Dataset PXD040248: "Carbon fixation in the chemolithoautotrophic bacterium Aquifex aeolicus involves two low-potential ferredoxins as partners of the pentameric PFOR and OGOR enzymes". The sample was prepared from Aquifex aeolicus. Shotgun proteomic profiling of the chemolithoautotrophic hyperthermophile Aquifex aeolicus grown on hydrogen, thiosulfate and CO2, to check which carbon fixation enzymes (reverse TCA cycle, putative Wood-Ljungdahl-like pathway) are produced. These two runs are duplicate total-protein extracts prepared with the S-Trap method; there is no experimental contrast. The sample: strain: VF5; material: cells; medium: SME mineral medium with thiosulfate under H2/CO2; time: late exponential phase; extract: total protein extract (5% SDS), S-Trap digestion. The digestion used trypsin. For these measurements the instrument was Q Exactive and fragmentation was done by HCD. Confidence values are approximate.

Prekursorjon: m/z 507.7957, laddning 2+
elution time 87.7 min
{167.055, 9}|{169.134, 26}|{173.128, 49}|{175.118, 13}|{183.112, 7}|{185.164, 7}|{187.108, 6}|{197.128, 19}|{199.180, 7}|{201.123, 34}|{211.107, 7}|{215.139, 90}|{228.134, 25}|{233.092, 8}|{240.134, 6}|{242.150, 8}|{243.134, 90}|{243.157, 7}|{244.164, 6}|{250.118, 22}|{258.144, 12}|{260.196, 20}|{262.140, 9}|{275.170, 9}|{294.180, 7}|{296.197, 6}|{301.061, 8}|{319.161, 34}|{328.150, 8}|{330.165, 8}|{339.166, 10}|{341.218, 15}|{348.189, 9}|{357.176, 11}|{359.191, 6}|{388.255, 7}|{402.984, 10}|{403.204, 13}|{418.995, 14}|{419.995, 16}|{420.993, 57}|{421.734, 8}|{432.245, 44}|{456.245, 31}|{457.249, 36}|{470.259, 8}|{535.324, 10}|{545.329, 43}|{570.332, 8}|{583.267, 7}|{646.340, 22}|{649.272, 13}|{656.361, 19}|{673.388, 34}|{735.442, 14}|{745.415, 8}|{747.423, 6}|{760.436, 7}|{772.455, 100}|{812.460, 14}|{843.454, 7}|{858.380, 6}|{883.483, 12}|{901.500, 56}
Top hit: IEVQILGDK (secure)
Modified residues: none | Formula: C45H79N11O15 | Calculated monoisotopic mass: 1013.5757 Da | Precursor mass error: +1.1 ppm | Explained intensity: 50% | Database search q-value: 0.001 | Protein: Biotin carboxylase (accC2, O67449) | Species: Aquifex aeolicus | Neutral mass: 1013.577 Da
Interpreted peaks: 215.139 is a2; 228.134 is internal-VQ; 242.150 is internal-QI; 243.134 is b2; 262.140 is y2; 319.161 is y3; 339.166 is internal-EVQ-H2O; 341.218 is internal-VQI; 357.176 is internal-EVQ; 432.245 is y4; 470.259 is b4; 545.329 is y5; 656.361 is y6-NH3; 673.388 is y6; 735.442 is b7-H2O; 772.455 is y7; 883.483 is y8-H2O; 901.500 is y8